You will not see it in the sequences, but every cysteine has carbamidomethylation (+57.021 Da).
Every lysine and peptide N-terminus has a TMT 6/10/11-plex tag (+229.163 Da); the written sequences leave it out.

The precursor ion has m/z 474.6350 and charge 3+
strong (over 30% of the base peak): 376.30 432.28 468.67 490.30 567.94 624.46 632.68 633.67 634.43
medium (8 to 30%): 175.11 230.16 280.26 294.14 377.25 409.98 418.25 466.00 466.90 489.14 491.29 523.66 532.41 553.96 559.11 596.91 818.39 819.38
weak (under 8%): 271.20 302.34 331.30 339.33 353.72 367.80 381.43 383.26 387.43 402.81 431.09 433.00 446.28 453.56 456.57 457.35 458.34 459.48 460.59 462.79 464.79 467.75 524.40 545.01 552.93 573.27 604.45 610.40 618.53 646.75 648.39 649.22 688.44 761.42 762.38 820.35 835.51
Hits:
#1 FINITDIK - highly likely
Modifications: only the fixed ones; Elemental formula: C61[13C]8H114N12[15N]2O17; Calculated monoisotopic mass: 1420.8695 Da; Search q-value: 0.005; Source protein: Isoleucine--tRNA ligase, mitochondrial (IARS2, Q9NSE4); Location: 482-489; Organism: Homo sapiens; Precursor neutral mass: 1420.883 Da; Cleavage: one end was not made by the enzyme; Residues the ladder does not order: F1-I2, N3-D6
Ions assigned: 376.30 -> y1, 409.98 -> y5^2+ or b5^2+, 466.90 -> y6^2+, 468.67 -> precursor-H2O^3+, 489.14 -> y2, 490.30 -> b2, 523.66 -> b7^2+ or y7^2+, 818.39 -> y5 or b5

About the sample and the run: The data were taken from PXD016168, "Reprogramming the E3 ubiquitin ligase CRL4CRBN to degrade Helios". Species: Homo sapiens. Conditions of this sample: run type: fraction series; strain: Jurkat; material: cells; health: T-cell acute lymphoblastic leukemia cell line; time: 4 hours; tmt channels: vehicle (DMSO) x3, ALV1 1 µM, ALV2 1 µM; fraction: 3. Proteolysis: trypsin. Note that the data were acquired on Orbitrap Fusion Lumos with CID fragmentation. Fragment masses are of low resolution, good to about 0.5 m/z.